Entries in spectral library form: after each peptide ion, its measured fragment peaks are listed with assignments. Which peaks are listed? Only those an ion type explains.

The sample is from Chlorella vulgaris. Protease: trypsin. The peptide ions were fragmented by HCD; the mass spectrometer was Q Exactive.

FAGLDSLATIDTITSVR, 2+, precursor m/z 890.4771
120.081 999 imm F
175.119 568 y1
191.118 287 a2
219.113 302 b2
242.151 256 int AGL
276.134 375 b3
676.394 284 y6
791.426 369 y7
1005.558 453 y9
1076.586 724 y10
Certainty: 99%

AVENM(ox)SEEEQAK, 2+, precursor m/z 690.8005
102.055 126 imm E
129.102 199 y1-H2O
130.086 109 y1-NH3
143.118 999 a2
147.113 190 y1
171.113 629 b2
201.124 26 y2-NH3
216.099 26 int EN-CO
218.151 190 y2
226.082 105 int EN-H2O
244.093 90 int EN
262.085 123 int NM(ox)
300.156 84 b3
328.196 85 y3-H2O
329.183 100 y3-NH3
346.124 29 int SEE
346.208 121 y3
373.119 153 int ENM(ox)-H2O
391.130 31 int ENM(ox)
414.197 33 b4
457.236 25 y4-H2O
475.254 156 y4
475.693 23 y8-NH3²⁺
586.286 73 y5-H2O
604.294 204 y5
715.333 26 y6-H2O
733.340 160 y6
802.357 47 y7-H2O
820.369 468 y7
903.405 83 y8-CH4SO
967.410 142 y8
1017.444 132 y9-CH4SO
1064.417 30 y9-NH3
1081.455 181 y9
1146.497 152 y10-CH4SO
1192.470 41 y10-H2O
1193.467 86 y10-NH3
1210.480 132 y10
Certainty: 99%

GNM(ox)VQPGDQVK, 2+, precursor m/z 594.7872
101.071 80 imm Q
129.103 169 y1-H2O
130.086 67 y1-NH3
147.113 143 y1
155.045 35 b2-NH3
172.072 159 b2
216.098 382 int DQ-CO
219.116 130 int M(ox)V-CO
228.134 37 int VQ
244.093 317 int DQ
247.112 44 int M(ox)V
255.109 52 b3-CH4SO
270.108 83 int PGD
302.080 123 b3-NH3
319.107 468 b3
356.229 43 y3-H2O
357.212 57 y3-NH3
374.239 60 y3
375.169 61 int M(ox)VQ
390.180 57 a4
398.167 214 int QPGD
401.146 55 b4-NH3
418.176 73 b4
482.233 43 b5-CH4SO
489.265 38 y4
497.236 161 int PGDQV
625.330 51 y6-H2O
626.319 38 y6-NH3
643.341 999 y6
753.390 123 y7-H2O
754.376 328 y7-NH3
771.401 58 y7
870.467 125 y8
Certainty: 99%

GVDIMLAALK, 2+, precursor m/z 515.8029
129.102 999 a2
130.086 135 y1-NH3
147.113 181 y1
157.097 247 b2
256.166 53 int LAA
260.197 71 y2
272.124 164 b3
316.168 76 int MLA
331.233 101 y3
360.157 68 int DIM
387.205 67 int MLAA
402.268 88 y4
473.241 53 int DIML
646.395 165 y6
759.476 62 y7
874.508 174 y8
Certainty: 99%

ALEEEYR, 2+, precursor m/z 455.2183
102.055 150 imm E
112.087 46 imm R-NH3
136.076 361 imm Y
157.133 999 a2
158.092 102 y1-NH3
175.119 301 y1
185.128 252 b2
215.138 60 int LE-CO
241.082 80 int EE-H2O
243.134 39 int LE
259.093 40 int EE
321.155 64 y2-NH3
338.182 281 y2
467.224 113 y3
578.256 39 y4-H2O
596.268 299 y4
707.299 162 y5-H2O
725.310 712 y5
838.399 59 y6
Certainty: 99%